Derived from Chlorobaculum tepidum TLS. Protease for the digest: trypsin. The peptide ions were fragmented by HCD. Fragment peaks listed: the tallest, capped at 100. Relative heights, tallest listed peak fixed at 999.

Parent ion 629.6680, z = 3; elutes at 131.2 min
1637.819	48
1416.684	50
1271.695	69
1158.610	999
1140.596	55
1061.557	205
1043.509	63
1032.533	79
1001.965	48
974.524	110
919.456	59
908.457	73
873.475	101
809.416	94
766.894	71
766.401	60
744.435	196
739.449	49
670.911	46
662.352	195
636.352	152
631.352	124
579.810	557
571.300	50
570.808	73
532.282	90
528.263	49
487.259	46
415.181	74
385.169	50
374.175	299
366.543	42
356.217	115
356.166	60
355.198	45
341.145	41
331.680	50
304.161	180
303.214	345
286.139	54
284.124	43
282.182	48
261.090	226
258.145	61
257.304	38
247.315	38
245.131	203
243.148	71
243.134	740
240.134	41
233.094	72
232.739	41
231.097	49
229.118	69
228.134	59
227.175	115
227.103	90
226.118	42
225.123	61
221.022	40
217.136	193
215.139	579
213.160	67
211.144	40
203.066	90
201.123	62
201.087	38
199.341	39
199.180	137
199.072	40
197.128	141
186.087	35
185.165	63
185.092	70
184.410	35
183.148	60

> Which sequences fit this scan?
* IELMELPSTEIVNDKR: 99%

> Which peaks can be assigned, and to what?
y2 at 303.214 | y4 at 532.282 | y5 at 631.352 | y6 at 744.435 | y7 at 873.475 | y8 at 974.524 | y9 at 1061.557 | y10 at 1158.610 | y10²⁺ at 579.810 | y11 at 1271.695 | y11²⁺ at 636.352 | b2 at 243.134 | b3 at 356.217 | b4 at 487.259 | y10-H2O at 1140.596 | y10-H2O²⁺ at 570.808 | y10-NH3²⁺ at 571.300 | b2-H2O at 225.123 | a2 at 215.139 | internal LP-CO at 183.148 | internal PS at 185.092 | internal IV-CO at 185.165 | internal LP at 211.144 | internal IV at 213.160 | internal LM-CO at 217.136 | internal TE at 231.097 | internal ME-CO at 233.094 | internal LM at 245.131 | internal ME at 261.090 | internal PST at 286.139 | internal ELM-H2O at 356.166 | internal ELM at 374.175 | internal PSTE at 415.181 | internal PSTEI at 528.263

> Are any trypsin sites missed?
1, namely after K15.

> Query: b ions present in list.
b2, b3 and b4.

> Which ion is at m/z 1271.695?
The peak at m/z 1271.695 is assigned to y11, which represents the last 11 residues (LPSTEIVNDKR), charge 1+.